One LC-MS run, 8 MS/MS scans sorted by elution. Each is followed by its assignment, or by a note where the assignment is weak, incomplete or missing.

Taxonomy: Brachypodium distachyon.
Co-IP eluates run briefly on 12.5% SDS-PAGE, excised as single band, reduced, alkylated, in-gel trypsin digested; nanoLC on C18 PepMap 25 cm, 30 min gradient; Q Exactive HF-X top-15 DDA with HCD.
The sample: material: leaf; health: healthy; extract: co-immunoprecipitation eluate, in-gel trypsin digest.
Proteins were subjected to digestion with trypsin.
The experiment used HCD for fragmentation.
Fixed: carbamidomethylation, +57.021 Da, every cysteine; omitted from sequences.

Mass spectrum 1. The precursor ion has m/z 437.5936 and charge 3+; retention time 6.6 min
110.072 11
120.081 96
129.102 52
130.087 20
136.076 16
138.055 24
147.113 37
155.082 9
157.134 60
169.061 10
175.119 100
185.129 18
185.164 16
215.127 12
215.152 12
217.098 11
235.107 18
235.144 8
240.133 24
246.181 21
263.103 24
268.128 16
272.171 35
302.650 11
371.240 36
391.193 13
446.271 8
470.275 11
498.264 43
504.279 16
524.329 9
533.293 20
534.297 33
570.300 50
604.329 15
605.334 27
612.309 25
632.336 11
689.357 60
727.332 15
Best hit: RQAVDISPLRR
Reliability: weak
Annotation:
110.072 11 unknown
120.081 96 unknown
129.102 52 unknown
130.087 20 unknown
136.076 16 unknown
138.055 24 unknown
147.113 37 unknown
155.082 9 unknown
157.134 60 unknown
169.061 10 unknown
175.119 100 y1
185.129 18 unknown
185.164 16 unknown
215.127 12 unknown
215.152 12 unknown
217.098 11 unknown
235.107 18 unknown
235.144 8 unknown
240.133 24 unknown
246.181 21 unknown
263.103 24 unknown
268.128 16 unknown
272.171 35 unknown
302.650 11 unknown
371.240 36 y6++
391.193 13 unknown
446.271 8 unknown
470.275 11 unknown
498.264 43 unknown
504.279 16 unknown
524.329 9 y4-NH3
533.293 20 unknown
534.297 33 unknown
570.300 50 b5
604.329 15 unknown
605.334 27 unknown
612.309 25 unknown
632.336 11 unknown
689.357 60 unknown
727.332 15 unknown

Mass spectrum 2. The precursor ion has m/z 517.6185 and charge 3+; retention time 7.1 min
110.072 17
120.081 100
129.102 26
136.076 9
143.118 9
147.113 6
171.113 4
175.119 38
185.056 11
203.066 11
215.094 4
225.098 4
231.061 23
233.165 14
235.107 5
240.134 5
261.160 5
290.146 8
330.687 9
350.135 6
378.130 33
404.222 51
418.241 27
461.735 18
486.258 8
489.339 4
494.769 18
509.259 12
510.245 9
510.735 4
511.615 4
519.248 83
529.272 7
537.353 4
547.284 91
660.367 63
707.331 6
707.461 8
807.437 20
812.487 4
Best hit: RIGPILGHTMHYR
Reliability: strong
Modifications: none
Elemental formula: C69H111N23O16S
Taxon: Brachypodium distachyon
Stretches of unproven order: R1-I5, L6-G7, T9-Y12
Annotation:
110.072 17 imm(H)
120.081 100 unknown
129.102 26 unknown
136.076 9 imm(Y)
143.118 9 unknown
147.113 6 unknown
171.113 4 unknown
175.119 38 y1
185.056 11 unknown
203.066 11 unknown
215.094 4 unknown
225.098 4 unknown
231.061 23 unknown
233.165 14 unknown
235.107 5 unknown
240.134 5 unknown
261.160 5 unknown
290.146 8 unknown
330.687 9 unknown
350.135 6 unknown
378.130 33 unknown
404.222 51 unknown
418.241 27 unknown
461.735 18 unknown
486.258 8 unknown
489.339 4 unknown
494.769 18 unknown
509.259 12 unknown
510.245 9 unknown
510.735 4 unknown
511.615 4 precursor-H2O+++
519.248 83 unknown
529.272 7 unknown
537.353 4 b5
547.284 91 unknown
660.367 63 unknown
707.331 6 y5
707.461 8 b7
807.437 20 unknown
812.487 4 unknown

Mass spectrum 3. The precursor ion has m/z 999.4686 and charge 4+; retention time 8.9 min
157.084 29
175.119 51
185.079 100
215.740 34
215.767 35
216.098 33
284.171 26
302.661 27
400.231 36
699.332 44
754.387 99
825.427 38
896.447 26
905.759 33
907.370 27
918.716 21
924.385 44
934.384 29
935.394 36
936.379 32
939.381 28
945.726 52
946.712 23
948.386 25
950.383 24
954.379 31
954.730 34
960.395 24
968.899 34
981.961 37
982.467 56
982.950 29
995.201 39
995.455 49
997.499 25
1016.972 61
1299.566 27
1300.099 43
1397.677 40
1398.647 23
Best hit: EAAEELSEGEKEKDTTSKPDSGAAHPSSETAAPAADQPR
Reliability: weak
Annotation:
157.084 29 unknown
175.119 51 y1
185.079 100 unknown
215.740 34 unknown
215.767 35 unknown
216.098 33 SGA internal
284.171 26 unknown
302.661 27 unknown
400.231 36 y3
699.332 44 y14++
754.387 99 y7
825.427 38 y8
896.447 26 y9
905.759 33 unknown
907.370 27 unknown
918.716 21 unknown
924.385 44 unknown
934.384 29 unknown
935.394 36 unknown
936.379 32 unknown
939.381 28 unknown
945.726 52 unknown
946.712 23 unknown
948.386 25 unknown
950.383 24 unknown
954.379 31 unknown
954.730 34 unknown
960.395 24 unknown
968.899 34 unknown
981.961 37 b18++
982.467 56 b18++ 13C
982.950 29 unknown
995.201 39 precursor-NH3++++
995.455 49 precursor-NH3++++ 13C
997.499 25 y10
1016.972 61 y21++
1299.566 27 unknown
1300.099 43 unknown
1397.677 40 y14
1398.647 23 unknown

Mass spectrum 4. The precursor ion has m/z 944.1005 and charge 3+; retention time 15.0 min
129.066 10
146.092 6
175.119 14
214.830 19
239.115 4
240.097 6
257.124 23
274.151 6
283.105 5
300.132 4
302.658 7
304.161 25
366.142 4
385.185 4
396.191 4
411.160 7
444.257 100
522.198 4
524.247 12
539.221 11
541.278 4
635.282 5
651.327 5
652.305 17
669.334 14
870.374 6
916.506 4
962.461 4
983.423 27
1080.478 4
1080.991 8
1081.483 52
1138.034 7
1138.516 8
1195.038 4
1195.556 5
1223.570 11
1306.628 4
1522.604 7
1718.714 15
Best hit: GAQQGNLPVPEGCTDRNAENYDPTAR
Reliability: strong
Modifications: only the fixed ones
Elemental formula: C115H180N38O44S
Taxon: Brachypodium distachyon
Stretches of unproven order: G1-A2, P8-V9, P10-E11, G12-D15, R16-D22, P23-A25
Annotation:
129.066 10 b2
146.092 6 unknown
175.119 14 y1
214.830 19 unknown
239.115 4 b3-H2O
240.097 6 b3-NH3
257.124 23 b3
274.151 6 unknown
283.105 5 unknown
300.132 4 QGN internal
302.658 7 unknown
304.161 25 unknown
366.142 4 unknown
385.185 4 b4
396.191 4 unknown
411.160 7 unknown
444.257 100 y4
522.198 4 unknown
524.247 12 unknown
539.221 11 b6-NH3
541.278 4 y5-H2O
635.282 5 unknown
651.327 5 b7-H2O
652.305 17 b7-NH3
669.334 14 b7
870.374 6 y15++
916.506 4 unknown
962.461 4 unknown
983.423 27 y17++
1080.478 4 unknown
1080.991 8 unknown
1081.483 52 y19++
1138.034 7 y20++
1138.516 8 unknown
1195.038 4 y21++
1195.556 5 unknown
1223.570 11 y22++
1306.628 4 y11
1522.604 7 unknown
1718.714 15 unknown

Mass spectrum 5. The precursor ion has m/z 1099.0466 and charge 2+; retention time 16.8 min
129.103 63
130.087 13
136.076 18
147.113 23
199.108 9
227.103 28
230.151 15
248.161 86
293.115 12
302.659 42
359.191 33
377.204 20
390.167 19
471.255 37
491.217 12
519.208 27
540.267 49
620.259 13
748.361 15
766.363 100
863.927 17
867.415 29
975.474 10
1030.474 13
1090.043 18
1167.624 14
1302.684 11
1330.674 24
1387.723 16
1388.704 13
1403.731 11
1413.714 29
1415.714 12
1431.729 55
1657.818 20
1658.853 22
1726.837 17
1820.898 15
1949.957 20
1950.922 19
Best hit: AGVKDYRLTYYTPEYETK
Reliability: strong
Modifications: none
Elemental formula: C101H149N23O32
Stretches of unproven order: A1-D5, Y6-Y10, P13-E14
Annotation:
129.103 63 y1-H2O
130.087 13 y1-NH3
136.076 18 imm(Y)
147.113 23 y1
199.108 9 TP internal
227.103 28 PE internal
230.151 15 y2-H2O
248.161 86 y2
293.115 12 EY internal
302.659 42 unknown
359.191 33 y3-H2O
377.204 20 y3
390.167 19 PEY internal
471.255 37 b5
491.217 12 YTPE internal
519.208 27 PEYE internal
540.267 49 y4
620.259 13 PEYET internal
748.361 15 y6-H2O
766.363 100 y6
863.927 17 y13++
867.415 29 y7
975.474 10 b16++
1030.474 13 y8
1090.043 18 precursor-H2O++
1167.624 14 b10
1302.684 11 a11
1330.674 24 b11
1387.723 16 unknown
1388.704 13 unknown
1403.731 11 a12
1413.714 29 b12-H2O
1415.714 12 unknown
1431.729 55 b12
1657.818 20 b14
1658.853 22 unknown
1726.837 17 y13
1820.898 15 b15
1949.957 20 b16
1950.922 19 unknown

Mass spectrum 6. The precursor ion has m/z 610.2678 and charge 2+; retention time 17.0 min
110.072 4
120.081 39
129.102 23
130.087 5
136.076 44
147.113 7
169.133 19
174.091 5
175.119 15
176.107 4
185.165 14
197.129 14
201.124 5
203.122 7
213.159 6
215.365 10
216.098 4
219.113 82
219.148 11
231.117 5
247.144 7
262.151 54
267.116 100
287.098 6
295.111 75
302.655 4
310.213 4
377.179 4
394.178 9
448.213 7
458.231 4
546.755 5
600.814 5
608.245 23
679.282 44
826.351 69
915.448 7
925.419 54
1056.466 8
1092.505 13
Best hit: YMVFACADSR
Reliability: very strong
Modifications: only the fixed ones
Elemental formula: C52H78N14O16S2
Taxon: Brachypodium distachyon
Stretches of unproven order: none
Annotation:
110.072 4 unknown
120.081 39 imm(F)
129.102 23 unknown
130.087 5 unknown
136.076 44 imm(Y)
147.113 7 unknown
169.133 19 unknown
174.091 5 unknown
175.119 15 y1
176.107 4 unknown
185.165 14 unknown
197.129 14 unknown
201.124 5 unknown
203.122 7 MV-CO internal
213.159 6 unknown
215.365 10 unknown
216.098 4 unknown
219.113 82 FA internal
219.148 11 VF-CO internal
231.117 5 MV internal
247.144 7 VF internal
262.151 54 y2
267.116 100 a2
287.098 6 unknown
295.111 75 b2
302.655 4 unknown
310.213 4 unknown
377.179 4 y3
394.178 9 b3
448.213 7 y4
458.231 4 unknown
546.755 5 unknown
600.814 5 unknown
608.245 23 y5
679.282 44 y6
826.351 69 y7
915.448 7 unknown
925.419 54 y8
1056.466 8 y9
1092.505 13 unknown

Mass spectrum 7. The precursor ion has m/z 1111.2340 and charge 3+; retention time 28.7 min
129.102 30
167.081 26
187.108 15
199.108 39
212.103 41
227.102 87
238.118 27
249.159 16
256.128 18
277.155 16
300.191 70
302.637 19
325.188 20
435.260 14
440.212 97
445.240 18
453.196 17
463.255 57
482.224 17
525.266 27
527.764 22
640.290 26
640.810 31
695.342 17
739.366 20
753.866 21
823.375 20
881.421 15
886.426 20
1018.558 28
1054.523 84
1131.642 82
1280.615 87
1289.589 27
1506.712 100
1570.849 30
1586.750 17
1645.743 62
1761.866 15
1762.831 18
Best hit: IKVNVTESFLPNIDPSAPEPEPAFVDSQYK
Reliability: strong
Modifications: none
Elemental formula: C152H231N35O49
Taxon: Brachypodium distachyon
Stretches of unproven order: I1-F9, P11-D14, P15-A17, P18-E19, P20-E21, P22-A23, S27-K30
Annotation:
129.102 30 y1-H2O
167.081 26 unknown
187.108 15 unknown
199.108 39 PE-CO internal
212.103 41 PN internal
227.102 87 PE internal
238.118 27 PSA-H2O internal
249.159 16 unknown
256.128 18 PSA internal
277.155 16 unknown
300.191 70 unknown
302.637 19 unknown
325.188 20 LPN internal
435.260 14 unknown
440.212 97 PNID internal
445.240 18 unknown
453.196 17 PEPE internal
463.255 57 unknown
482.224 17 PSAPE internal
525.266 27 y4
527.764 22 y9++
640.290 26 y5
640.810 31 y11++
695.342 17 unknown
739.366 20 y6
753.866 21 y13++
823.375 20 unknown
881.421 15 y16++
886.426 20 y7
1018.558 28 b9
1054.523 84 y9
1131.642 82 b10
1280.615 87 y11
1289.589 27 unknown
1506.712 100 y13
1570.849 30 b14
1586.750 17 unknown
1645.743 62 unknown
1761.866 15 unknown
1762.831 18 unknown

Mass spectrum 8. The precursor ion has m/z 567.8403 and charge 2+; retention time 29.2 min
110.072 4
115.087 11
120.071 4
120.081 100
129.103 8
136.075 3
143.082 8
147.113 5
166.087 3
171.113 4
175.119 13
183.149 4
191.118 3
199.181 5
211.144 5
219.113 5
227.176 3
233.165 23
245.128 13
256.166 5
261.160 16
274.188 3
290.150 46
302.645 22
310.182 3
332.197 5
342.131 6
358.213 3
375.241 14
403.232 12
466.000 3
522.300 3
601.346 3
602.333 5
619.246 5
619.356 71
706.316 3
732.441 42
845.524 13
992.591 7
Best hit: AAFILPTFVR
Reliability: very strong
Modifications: none
Elemental formula: C56H87N13O12
Taxon: Brachypodium distachyon
Stretches of unproven order: T7-F8
Annotation:
110.072 4 unknown
115.087 11 a2
120.071 4 unknown
120.081 100 imm(F)
129.103 8 unknown
136.075 3 unknown
143.082 8 b2
147.113 5 unknown
166.087 3 unknown
171.113 4 unknown
175.119 13 y1
183.149 4 LP-CO internal
191.118 3 AF-CO internal
199.181 5 IL-CO internal
211.144 5 LP internal
219.113 5 AF internal
227.176 3 IL internal
233.165 23 FI-CO internal
245.128 13 unknown
256.166 5 unknown
261.160 16 FI internal
274.188 3 y2
290.150 46 b3
302.645 22 unknown
310.182 3 y5++
332.197 5 AFI internal
342.131 6 unknown
358.213 3 y6-NH3++
375.241 14 a4
403.232 12 b4
466.000 3 unknown
522.300 3 y4
601.346 3 y5-H2O
602.333 5 y5-NH3
619.246 5 unknown
619.356 71 y5
706.316 3 unknown
732.441 42 y6
845.524 13 y7
992.591 7 y8